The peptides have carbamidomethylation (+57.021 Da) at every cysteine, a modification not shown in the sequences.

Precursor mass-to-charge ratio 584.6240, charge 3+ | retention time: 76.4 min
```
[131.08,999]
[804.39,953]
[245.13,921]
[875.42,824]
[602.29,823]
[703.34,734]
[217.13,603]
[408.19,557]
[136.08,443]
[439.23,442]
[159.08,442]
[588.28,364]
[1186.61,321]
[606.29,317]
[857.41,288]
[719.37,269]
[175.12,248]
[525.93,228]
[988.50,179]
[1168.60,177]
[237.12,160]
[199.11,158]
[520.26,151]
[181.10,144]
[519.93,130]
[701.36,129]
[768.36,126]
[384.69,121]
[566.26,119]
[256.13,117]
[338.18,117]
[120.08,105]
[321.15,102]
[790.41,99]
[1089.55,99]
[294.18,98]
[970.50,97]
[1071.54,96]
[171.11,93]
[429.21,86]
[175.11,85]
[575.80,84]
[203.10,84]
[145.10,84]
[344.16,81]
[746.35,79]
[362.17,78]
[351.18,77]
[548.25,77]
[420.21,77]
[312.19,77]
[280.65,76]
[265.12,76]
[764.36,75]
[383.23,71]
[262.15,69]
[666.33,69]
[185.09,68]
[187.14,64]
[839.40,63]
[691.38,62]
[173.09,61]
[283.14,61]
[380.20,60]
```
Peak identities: F immonium = 120.08; a2 = 131.08; Y immonium = 136.08; int(AT-CO) = 145.10; b2 = 159.08; int(PT-CO) = 171.11; int(AT) = 173.09; int(TT-CO) = 175.11; y1 = 175.12; int(PT-H2O) = 181.10; int(TT-H2O) = 185.09; int(PT) = 199.11; int(TT) = 203.10; int(PF-CO) = 217.13; int(TY-CO) = 237.12; int(PF) = 245.13; b3 = 256.13; int(TY) = 265.12; int(PTI-H2O) = 294.18; int(PTI) = 312.19; y2-NH3 = 321.15; y2 = 338.18; int(YPT-H2O) = 344.16; int(YPT) = 362.17; int(PTIA) = 383.23; int(PFY) = 408.19; y7-H2O++ = 429.21; y3 = 439.23; b5-H2O = 548.25; b5 = 566.26; y4 = 602.29; int(PFYPT) = 606.29; y11-H2O++ = 666.33; y5 = 703.34; int(PFYPTI) = 719.37; b7-H2O = 746.35; b7 = 764.36; y6 = 804.39; y7-H2O = 857.41; y7 = 875.42; y8-H2O = 970.50; y8 = 988.50; y9-H2O = 1071.54; y9 = 1089.55; y10-H2O = 1168.60; y10 = 1186.61
Plausible peptides:
1. SAPFYPTIATTYTYR [very strong]
Mass error: -3.7 ppm; Bond coverage: 12 of 14; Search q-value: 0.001; Protein match: Uncharacterized protein (NVIE_1457, A0A060HQ44); Protein positions: 114-128; Taxon: Nitrososphaera viennensis; Residues whose order the peaks leave open: S1-A2, F4-Y5

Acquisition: Sample: Nitrososphaera viennensis EN76. Sample details: strain: EN76; material: membrane protein complex (ammonia monooxygenase band); treatment: DSSO cross-linking; medium: freshwater medium with ammonium chloride and pyruvate, continuous culture; extract: DDM membrane extract, BN-PAGE band 7. Cleavage enzyme: trypsin. Instrument: Q Exactive HF, HCD.